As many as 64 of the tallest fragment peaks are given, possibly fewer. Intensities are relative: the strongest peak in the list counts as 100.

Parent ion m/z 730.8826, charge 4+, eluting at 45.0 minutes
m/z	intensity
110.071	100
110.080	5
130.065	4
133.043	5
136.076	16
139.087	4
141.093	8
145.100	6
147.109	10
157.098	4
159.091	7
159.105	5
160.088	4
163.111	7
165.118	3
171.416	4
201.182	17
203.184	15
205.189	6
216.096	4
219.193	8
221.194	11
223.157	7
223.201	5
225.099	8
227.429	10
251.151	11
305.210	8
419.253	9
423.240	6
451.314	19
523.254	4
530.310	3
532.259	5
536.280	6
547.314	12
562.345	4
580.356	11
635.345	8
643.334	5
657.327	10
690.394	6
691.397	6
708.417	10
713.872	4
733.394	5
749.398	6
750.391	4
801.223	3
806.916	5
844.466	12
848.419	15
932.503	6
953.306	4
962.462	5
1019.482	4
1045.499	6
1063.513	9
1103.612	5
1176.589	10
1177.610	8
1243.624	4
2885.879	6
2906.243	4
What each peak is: y1 +K[+304.2054] 451.314, y2 +E 580.356, y3 +Q 708.417, y4++ +H 423.240, y5 +S 932.503, b1 +[+304.2054]-N 419.253, b2 +Q 547.314, b3 +W 733.394, b4 +D 848.419, b5 +N 962.462, b6 +T 1063.513, b7 +L 1176.589, b8++ +H 657.327, b9++ +L 713.872, b10++ +A 749.398, y2-H2O 562.345, y3-NH3 691.397, b6-H2O 1045.499, int. NT 216.096, int. LH-CO 223.157, int. SH 225.099, int. LH 251.151, imm(H) 110.071, imm(Y) 136.076, imm(W) 159.091, cleaved tag 305.210
Plausible peptides:
* [+304.2054]-NQWDNTLHLANTYLSHQEK[+304.2054] - 99%
Formula: C115[13C]14H198N36[15N]2O39 | Theoretical neutral mass: 2919.5089 Da | Error: -2.6 ppm | Protein: Nesprin-2 (SYNE2, A0A452F2C5) | Protein positions: 2140-2158 | Species: Capra hircus | Observed mass: 2919.501 Da | Order not fixed by the main ion series: N11-L14

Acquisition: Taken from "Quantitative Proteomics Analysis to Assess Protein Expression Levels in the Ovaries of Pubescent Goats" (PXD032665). organism=Capra hircus. Conditions of this sample: strain: Anhui white goat; material: ovary; itraq mix: prepubertal and pubertal ovaries. Proteins were subjected to digestion with trypsin. The instrument used was Q Exactive HF.